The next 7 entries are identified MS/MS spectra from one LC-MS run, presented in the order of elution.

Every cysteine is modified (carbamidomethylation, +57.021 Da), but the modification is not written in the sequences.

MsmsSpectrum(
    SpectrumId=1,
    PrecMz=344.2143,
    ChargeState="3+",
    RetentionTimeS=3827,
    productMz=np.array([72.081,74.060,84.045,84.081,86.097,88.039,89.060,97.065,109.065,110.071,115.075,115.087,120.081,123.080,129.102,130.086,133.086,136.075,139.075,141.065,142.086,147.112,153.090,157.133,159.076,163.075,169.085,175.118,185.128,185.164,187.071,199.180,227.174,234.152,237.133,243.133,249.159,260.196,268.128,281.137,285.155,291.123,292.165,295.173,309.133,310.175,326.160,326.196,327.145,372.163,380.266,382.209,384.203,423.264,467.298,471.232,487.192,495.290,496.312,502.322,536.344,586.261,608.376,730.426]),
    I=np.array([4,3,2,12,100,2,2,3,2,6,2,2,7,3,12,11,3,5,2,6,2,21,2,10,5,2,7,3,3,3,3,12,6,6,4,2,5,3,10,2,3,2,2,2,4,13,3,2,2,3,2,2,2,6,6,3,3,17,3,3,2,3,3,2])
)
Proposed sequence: PAKTPIYLK (confidence 0.99)
Chemical formula: C50H83N11O12 | Calculated monoisotopic mass: 1029.6223 Da | Cleavages seen: 5 of 8 | Protein match: Cdc42 effector protein 3 (Cdc42ep3, Q9CQC5) | Residues the ladder does not order: A2-P5
Matched peaks: 147.112 = y1+, 74.060 = y1++, 260.196 = y2+, 423.264 = y3+, 536.344 = y4+, 467.298 = y8++, 495.290 = b5+, 608.376 = b6+, 129.102 = y1-H2O+, 130.086 = y1-NH3+, 84.081 = Imm-K-NH3, 86.097 = Imm-L/I, 136.075 = Imm-Y

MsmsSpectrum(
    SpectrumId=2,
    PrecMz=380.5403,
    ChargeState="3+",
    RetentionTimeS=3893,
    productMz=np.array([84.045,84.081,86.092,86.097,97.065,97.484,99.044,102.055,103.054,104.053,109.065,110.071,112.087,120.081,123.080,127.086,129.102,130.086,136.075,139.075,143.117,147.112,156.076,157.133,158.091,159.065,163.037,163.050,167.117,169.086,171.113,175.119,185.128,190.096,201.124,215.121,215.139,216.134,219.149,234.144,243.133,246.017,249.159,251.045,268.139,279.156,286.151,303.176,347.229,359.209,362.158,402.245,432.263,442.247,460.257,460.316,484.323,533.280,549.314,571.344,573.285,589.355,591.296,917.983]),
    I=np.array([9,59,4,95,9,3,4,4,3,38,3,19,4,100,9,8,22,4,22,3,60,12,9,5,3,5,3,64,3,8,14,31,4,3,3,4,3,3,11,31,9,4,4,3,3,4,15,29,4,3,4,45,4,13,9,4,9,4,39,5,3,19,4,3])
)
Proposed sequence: KVMTMFVQR (confidence 0.99)
Chemical formula: C50H86N14O12S2 | Calculated monoisotopic mass: 1138.5991 Da | Cleavages seen: 6 of 8 | Protein match: X-ray repair cross-complementing protein 5 (Xrcc5, P27641) | Residues the ladder does not order: K1-M3
Matched peaks: 175.119 = y1+, 303.176 = y2+, 402.245 = y3+, 549.314 = y4+, 359.209 = b3+, 460.257 = b4+, 591.296 = b5+, 158.091 = y1-NH3+, 286.151 = y2-NH3+, 442.247 = b4-H2O+, 573.285 = b5-H2O+, 432.263 = a4+, 84.045 = Imm-Q-NH3, 84.081 = Imm-K-NH3, 104.053 = Imm-M, 112.087 = Imm-R-NH3, 120.081 = Imm-F

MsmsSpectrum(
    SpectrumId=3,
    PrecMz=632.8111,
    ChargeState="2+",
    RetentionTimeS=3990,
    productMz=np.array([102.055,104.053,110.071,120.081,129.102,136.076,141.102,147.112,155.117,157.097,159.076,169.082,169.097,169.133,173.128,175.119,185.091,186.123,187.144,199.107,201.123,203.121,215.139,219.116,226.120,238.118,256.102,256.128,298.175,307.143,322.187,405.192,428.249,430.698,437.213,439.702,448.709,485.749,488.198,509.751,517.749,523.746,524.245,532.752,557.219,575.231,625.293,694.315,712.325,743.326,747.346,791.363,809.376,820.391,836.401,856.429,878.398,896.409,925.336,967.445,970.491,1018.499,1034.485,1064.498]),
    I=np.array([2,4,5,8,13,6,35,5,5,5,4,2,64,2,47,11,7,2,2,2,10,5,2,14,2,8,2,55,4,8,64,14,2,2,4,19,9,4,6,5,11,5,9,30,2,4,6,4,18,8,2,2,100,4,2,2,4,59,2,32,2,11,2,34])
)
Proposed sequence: SLPASPSTSDFR (confidence 0.99)
Chemical formula: C54H85N15O20 | Calculated monoisotopic mass: 1263.6095 Da | Cleavages seen: 10 of 11 | Protein match: Afadin- and alpha-actinin-binding protein (Ssx2ip, Q8VC66) | Residues the ladder does not order: S1-L2
Matched peaks: 175.119 = y1+, 322.187 = y2+, 437.213 = y3+, 524.245 = y4+, 625.293 = y5+, 712.325 = y6+, 809.376 = y7+, 405.192 = y7++, 896.409 = y8+, 448.709 = y8++, 967.445 = y9+, 1064.498 = y10+, 532.752 = y10++, 201.123 = b2+, 298.175 = b3+, 694.315 = y6-H2O+, 791.363 = y7-H2O+, 878.398 = y8-H2O+, 439.702 = y8-H2O++, 523.746 = y10-H2O++, 173.128 = a2+, 141.102 = internal PA-CO, 157.097 = internal SP-CO, 159.076 = internal AS, 169.097 = internal PA, 185.091 = internal SP, 238.118 = internal PAS-H2O, 256.128 = internal PAS, 488.198 = internal PSTSD, 120.081 = Imm-F

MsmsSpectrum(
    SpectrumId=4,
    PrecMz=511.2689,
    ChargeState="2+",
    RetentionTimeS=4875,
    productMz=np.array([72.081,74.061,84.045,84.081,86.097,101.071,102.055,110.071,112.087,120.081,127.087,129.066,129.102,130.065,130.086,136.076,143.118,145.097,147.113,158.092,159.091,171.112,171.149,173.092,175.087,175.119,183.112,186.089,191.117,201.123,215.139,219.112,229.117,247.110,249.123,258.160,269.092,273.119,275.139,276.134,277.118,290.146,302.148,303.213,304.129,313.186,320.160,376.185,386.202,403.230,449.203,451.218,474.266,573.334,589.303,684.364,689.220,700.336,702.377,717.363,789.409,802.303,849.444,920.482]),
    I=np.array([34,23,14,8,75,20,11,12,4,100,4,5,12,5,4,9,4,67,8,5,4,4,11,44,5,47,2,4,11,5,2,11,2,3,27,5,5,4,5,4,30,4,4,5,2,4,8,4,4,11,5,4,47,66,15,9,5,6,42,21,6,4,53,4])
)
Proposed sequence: TAFEVALDR (confidence 0.99)
Chemical formula: C45H72N12O15 | Calculated monoisotopic mass: 1020.5240 Da | Cleavages seen: 8 of 8 | Protein match: Ankyrin repeat and SAM domain-containing protein 6 (Anks6, Q6GQX6) | Residues the ladder does not order: none
Matched peaks: 175.119 = y1+, 290.146 = y2+, 403.230 = y3+, 474.266 = y4+, 573.334 = y5+, 702.377 = y6+, 849.444 = y7+, 920.482 = y8+, 173.092 = b2+, 320.160 = b3+, 449.203 = b4+, 158.092 = y1-NH3+, 273.119 = y2-NH3+, 386.202 = y3-NH3+, 684.364 = y6-H2O+, 302.148 = b3-H2O+, 74.061 = a1+, 145.097 = a2+, 143.118 = internal VA-CO, 171.112 = internal VA, 191.117 = internal AF-CO, 201.123 = internal EV-CO, 219.112 = internal AF, 229.117 = internal EV, 249.123 = internal FE-CO, 277.118 = internal FE, 376.185 = internal FEV, 72.081 = Imm-V, 84.045 = Imm-E-H2O, 86.097 = Imm-L/I, 102.055 = Imm-E, 112.087 = Imm-R-NH3, 120.081 = Imm-F

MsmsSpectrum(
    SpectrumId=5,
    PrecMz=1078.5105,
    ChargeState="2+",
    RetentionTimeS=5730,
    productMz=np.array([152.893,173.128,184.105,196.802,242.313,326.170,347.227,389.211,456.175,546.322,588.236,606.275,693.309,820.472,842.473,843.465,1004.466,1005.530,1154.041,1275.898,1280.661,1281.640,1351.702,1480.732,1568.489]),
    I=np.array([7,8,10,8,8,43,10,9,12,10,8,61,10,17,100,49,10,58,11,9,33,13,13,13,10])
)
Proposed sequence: GSSSVEEEAFQYPAQQASLK (confidence 0.90)
Chemical formula: C93H142N24O35 | Calculated monoisotopic mass: 2155.0069 Da | Cleavages seen: 7 of 19 | Protein match: High mobility group protein 2-like 1 (Hmgxb4, Q80Y32) | Residues the ladder does not order: G1-E7, F10-Q11, P13-Q15, Q16-A17, S18-K20
Matched peaks: 347.227 = y3+, 546.322 = y5+, 842.473 = y8+, 1005.530 = y9+, 1280.661 = y11+, 1351.702 = y12+, 1480.732 = y13+

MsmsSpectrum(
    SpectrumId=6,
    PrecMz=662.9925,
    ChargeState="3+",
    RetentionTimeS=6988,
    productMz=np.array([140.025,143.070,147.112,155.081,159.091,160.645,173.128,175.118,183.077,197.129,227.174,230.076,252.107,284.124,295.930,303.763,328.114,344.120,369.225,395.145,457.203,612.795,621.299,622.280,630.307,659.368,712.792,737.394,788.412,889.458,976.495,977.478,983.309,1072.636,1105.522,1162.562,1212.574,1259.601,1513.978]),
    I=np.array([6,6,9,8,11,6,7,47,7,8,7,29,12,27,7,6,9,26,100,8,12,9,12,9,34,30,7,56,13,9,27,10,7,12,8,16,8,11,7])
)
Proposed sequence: DNNLLGTPGESTEEELLR (confidence 0.99)
Chemical formula: C82H135N23O34 | Calculated monoisotopic mass: 1985.9542 Da | Cleavages seen: 11 of 17 | Protein match: E3 ubiquitin-protein ligase RLIM (Rlim, Q9WTV7) | Residues the ladder does not order: D1-N2, L5-T7, E14-L17
Matched peaks: 175.118 = y1+, 659.368 = y5+, 788.412 = y6+, 889.458 = y7+, 976.495 = y8+, 1105.522 = y9+, 1162.562 = y10+, 1259.601 = y11+, 630.307 = y11++, 230.076 = b2+, 344.120 = b3+, 457.203 = b4+, 621.299 = y11-H2O++, 155.081 = internal PG, 227.174 = internal LL, 284.124 = internal PGE

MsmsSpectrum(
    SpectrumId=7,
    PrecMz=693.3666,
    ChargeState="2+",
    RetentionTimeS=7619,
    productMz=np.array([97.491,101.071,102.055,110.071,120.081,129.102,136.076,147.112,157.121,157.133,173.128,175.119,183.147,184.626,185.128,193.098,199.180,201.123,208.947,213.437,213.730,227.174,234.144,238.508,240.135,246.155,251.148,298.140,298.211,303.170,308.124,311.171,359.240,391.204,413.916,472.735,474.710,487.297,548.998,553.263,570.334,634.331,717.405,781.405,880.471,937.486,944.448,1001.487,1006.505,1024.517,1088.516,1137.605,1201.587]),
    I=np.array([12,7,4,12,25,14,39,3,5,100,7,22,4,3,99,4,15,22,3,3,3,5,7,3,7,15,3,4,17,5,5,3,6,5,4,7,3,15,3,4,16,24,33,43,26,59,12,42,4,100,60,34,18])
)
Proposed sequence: ALLSGYFM[Oxidation]QIAR (confidence 0.99)
Chemical formula: C63H100N16O17S | Calculated monoisotopic mass: 1384.7173 Da | Cleavages seen: 10 of 11 | Protein match: Putative pre-mRNA-splicing factor ATP-dependent RNA helicase DHX32 (Dhx32, Q8BZS9) | Residues the ladder does not order: A1-L2
Matched peaks: 175.119 = y1+, 246.155 = y2+, 359.240 = y3+, 487.297 = y4+, 634.331 = y5+, 781.405 = y6+, 391.204 = y6++, 472.735 = y7++, 1001.487 = y8+, 1088.516 = y9+, 185.128 = b2+, 298.211 = b3+, 570.334 = y5-CH4SO+, 717.405 = y6-CH4SO+, 880.471 = y7-CH4SO+, 937.486 = y8-CH4SO+, 1024.517 = y9-CH4SO+, 1137.605 = y10-CH4SO+, 157.133 = a2+, 173.128 = internal LS-CO, 199.180 = internal LL-CO, 201.123 = internal LS, 227.174 = internal LL, 308.124 = internal SGY, 101.071 = Imm-Q, 120.081 = Imm-F, 136.076 = Imm-Y

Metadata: The sample under study is from Mus musculus. Anti-Anks3 immunoprecipitation with Protein G magnetic beads; SDS-PAGE, 75 kDa band excised, in-gel reduction, alkylation and trypsin digestion; nanoACQUITY C18 nanoLC, Orbitrap HCD MS/MS, label-free quantitation, triplicate injections. Recorded for this sample: strain: Pkd1 flox/flox; Pax8rtTA; TetOCre; material: primary kidney cell culture; extract: anti-Anks3 immunoprecipitate, 75 kDa gel band. The proteins were cleaved with trypsin. Measurements were performed with Q Exactive Plus as the instrument.